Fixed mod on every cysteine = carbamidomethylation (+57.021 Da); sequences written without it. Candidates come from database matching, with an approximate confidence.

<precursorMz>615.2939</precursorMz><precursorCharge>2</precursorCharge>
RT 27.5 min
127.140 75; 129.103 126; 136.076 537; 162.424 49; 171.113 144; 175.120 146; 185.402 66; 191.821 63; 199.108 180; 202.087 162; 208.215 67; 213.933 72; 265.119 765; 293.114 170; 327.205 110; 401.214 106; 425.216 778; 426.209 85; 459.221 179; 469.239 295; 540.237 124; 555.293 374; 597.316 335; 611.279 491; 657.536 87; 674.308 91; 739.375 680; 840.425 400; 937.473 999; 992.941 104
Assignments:
* 175.120 = y1 +R
* 425.216 = y3 +SY
* 540.237 = y4 +D
* 611.279 = y5 +A
* 739.375 = y6 +K
* 840.425 = y7 +T
* 937.473 = y8 +P
* 469.239 = y8(2+)
* 293.114 = b2 +YE
* 265.119 = a2
* 171.113 = int(PT-28)
* 199.108 = int(PT)
* 327.205 = int(PTK)
* 136.076 = immonium Y
Proposed sequence: YEPTKADSYR [0.99]
Mods: none; Monoisotopic mass: 1228.5724 Da; Mass error: +0.7 ppm; Share of listed intensity explained: 74%; Bond coverage: 7 of 9; Neutral mass: 1228.573 Da

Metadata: The sample was taken from Homo sapiens. Spectra were acquired by HCD fragmentation.